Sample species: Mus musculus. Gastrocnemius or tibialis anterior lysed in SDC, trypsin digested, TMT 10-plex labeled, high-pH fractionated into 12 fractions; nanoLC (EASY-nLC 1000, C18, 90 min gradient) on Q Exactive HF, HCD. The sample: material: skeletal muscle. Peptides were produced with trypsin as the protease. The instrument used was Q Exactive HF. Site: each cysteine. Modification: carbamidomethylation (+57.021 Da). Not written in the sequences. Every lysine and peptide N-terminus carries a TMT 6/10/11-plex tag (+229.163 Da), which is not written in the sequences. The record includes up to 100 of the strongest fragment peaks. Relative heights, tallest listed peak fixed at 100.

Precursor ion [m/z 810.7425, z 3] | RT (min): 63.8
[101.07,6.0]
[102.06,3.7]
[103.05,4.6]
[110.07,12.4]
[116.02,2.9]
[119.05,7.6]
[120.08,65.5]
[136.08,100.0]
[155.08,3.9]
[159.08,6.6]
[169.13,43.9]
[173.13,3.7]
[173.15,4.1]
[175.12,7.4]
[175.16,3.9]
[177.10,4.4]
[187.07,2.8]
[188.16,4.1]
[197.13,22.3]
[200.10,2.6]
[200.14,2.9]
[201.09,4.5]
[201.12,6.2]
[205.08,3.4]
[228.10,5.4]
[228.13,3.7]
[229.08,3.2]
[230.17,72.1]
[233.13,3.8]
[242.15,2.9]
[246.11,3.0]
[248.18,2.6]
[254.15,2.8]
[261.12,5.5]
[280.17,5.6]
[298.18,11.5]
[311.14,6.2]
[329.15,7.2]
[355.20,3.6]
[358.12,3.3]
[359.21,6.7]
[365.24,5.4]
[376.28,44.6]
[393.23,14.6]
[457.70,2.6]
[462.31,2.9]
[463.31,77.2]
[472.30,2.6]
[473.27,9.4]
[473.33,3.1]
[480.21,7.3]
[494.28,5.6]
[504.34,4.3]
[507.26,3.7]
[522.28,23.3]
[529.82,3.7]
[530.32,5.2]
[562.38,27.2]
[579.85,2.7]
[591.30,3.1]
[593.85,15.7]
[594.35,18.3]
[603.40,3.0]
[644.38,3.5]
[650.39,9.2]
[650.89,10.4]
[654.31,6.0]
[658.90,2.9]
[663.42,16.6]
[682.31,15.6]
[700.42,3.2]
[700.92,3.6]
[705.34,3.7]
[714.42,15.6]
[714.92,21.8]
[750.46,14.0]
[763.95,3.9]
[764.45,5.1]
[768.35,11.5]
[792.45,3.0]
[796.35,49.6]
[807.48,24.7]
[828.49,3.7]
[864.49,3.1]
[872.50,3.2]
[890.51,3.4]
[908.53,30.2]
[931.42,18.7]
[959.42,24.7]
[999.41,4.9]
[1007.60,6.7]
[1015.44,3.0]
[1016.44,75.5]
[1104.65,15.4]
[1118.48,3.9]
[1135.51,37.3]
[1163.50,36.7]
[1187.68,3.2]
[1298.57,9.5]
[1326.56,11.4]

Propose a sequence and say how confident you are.
* YECNYGFYPVTGSTVSK | high, 99%

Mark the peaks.
ion	m/z
Imm-E	102.06
Imm-F	120.08
Imm-Y	136.08
int TG	159.08
int PV-CO	169.13
int VT-CO	173.13
int PV	197.13
int VT	201.12
int TGS-H2O	228.10
tag ion	230.17
int YP-CO	233.13
int TGS	246.11
int YP	261.12
int PVT-H2O	280.17
int PVT	298.18
int PVTG	355.20
a1	365.24
y1	376.28
b1	393.23
y2	463.31
a2	494.28
b2	522.28
y3	562.38
a3	654.31
y4	663.42
b3	682.31
y5	750.46
a4	768.35
b4	796.35
y6	807.48
y7-H2O	890.51
y7	908.53
a5	931.42
b5	959.42
b6-NH3	999.41
y8	1007.60
b6	1016.44
y9	1104.65
a7	1135.51
b7	1163.50
a8	1298.57
b8	1326.56

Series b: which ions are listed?
b1, b2, b3, b4, b5, b6, b7 and b8.

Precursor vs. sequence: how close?
From the calculated m/z, 810.7399, an error of +3.2 ppm follows.

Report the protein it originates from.
Complement factor H (Cfh, P06909), residues 292 to 308 (other genes whose proteins hold it: 1).